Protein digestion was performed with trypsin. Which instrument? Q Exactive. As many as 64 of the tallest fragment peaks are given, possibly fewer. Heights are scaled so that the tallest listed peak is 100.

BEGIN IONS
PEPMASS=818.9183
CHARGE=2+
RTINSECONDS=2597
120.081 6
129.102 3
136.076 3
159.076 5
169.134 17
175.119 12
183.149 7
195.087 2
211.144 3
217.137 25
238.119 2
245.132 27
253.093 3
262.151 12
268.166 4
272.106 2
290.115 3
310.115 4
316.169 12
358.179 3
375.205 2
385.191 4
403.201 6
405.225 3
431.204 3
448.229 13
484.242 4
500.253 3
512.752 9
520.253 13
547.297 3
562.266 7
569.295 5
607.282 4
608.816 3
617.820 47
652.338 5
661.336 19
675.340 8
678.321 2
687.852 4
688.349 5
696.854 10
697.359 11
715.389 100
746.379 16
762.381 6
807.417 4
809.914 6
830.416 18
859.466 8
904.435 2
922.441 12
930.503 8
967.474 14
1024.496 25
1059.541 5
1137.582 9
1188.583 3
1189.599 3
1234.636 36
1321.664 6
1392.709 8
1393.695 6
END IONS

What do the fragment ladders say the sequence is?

The precursor appears at m/z 818.9183 with charge 2+; its neutral mass is 1635.822 Da.

With water plus a proton (19.018) as the starting point, the y ladder from the C-terminus reads:
y1 175.119: +156.101 = R
y2 262.151: +87.032 = S
y3 448.229: +186.078 = W
y4 547.297: +99.068 = V
y6 715.389: +168.092 = a gap that could be A + P
y7 830.416: +115.027 = D
y8 967.474: +137.058 = H
y9 1024.496: +57.022 = G
y10 1137.582: +113.086 = L/I
y11 1234.636: +97.054 = P
y12 1321.664: +87.028 = S
y13 1392.709: +71.045 = A
From the last y ion up to MH+: 244.12 = a gap that could be F + P, or L/I + M

b ions in order from the N-terminus, measured from a proton (1.007):
b2 245.132: +244.125 = a gap that could be F + P, or L/I + M
b3 316.169: +71.037 = A
b4 403.201: +87.032 = S
b5 500.253: +97.052 = P
b? 807.417: +307.164 = an unassigned stretch
b? 922.441: +115.024 = D
b? 1189.599: +267.158 = an unassigned stretch
Taking water and the last b ion from MH+ leaves 429.22 = an unassigned stretch

What the steps support is (244.125 Da)ASPLGHD(168.092 Da)VWSR; they leave the rest open. L = Leu or Ile.

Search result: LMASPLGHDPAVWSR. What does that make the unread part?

LM weighs 244.125, for the gap of 244.125.
PA weighs 168.090, for the gap of 168.092.
Calculated mass 1635.819 Da; observed 1635.822 Da.

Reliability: confident
Fragment ions: internal AS at 159.076, y1 at 175.119, internal PL-CO at 183.149, internal GH at 195.087, internal PL at 211.144, a2 at 217.137, b2 at 245.132, internal HD at 253.093, y2 at 262.151, internal PLG at 268.166, internal MAS-H2O at 272.106, internal MAS at 290.115, internal GHD at 310.115, b3 at 316.169, a4 at 375.205, b4-H2O at 385.191, b4 at 403.201, internal PLGH at 405.225, y3-NH3 at 431.204, y3 at 448.229, y8 2+ at 484.242, b5 at 500.253, y9 2+ at 512.752, internal PLGHD at 520.253, y4 at 547.297, y10 2+ at 569.295, y11-H2O 2+ at 608.816, y11 2+ at 617.820, y12 2+ at 661.336, y13-H2O 2+ at 687.852, b13 2+ at 688.349, y13 2+ at 696.854, y13 2+ isotope at 697.359, y6 at 715.389, y14 2+ at 762.381, b8 at 807.417, precursor-H2O 2+ at 809.914, y7 at 830.416, b9-H2O at 904.435, b9 at 922.441, y8 at 967.474, y9 at 1024.496, y10 at 1137.582, b12 at 1189.599, y11 at 1234.636, y12 at 1321.664, y13 at 1392.709
Apparently also in the isolation window: FSSEEEAIAIANDSR [z=2] - y6 at 675.340, y7 at 746.379, y8 at 859.466, y9 at 930.503, y10 at 1059.541, y11 at 1188.583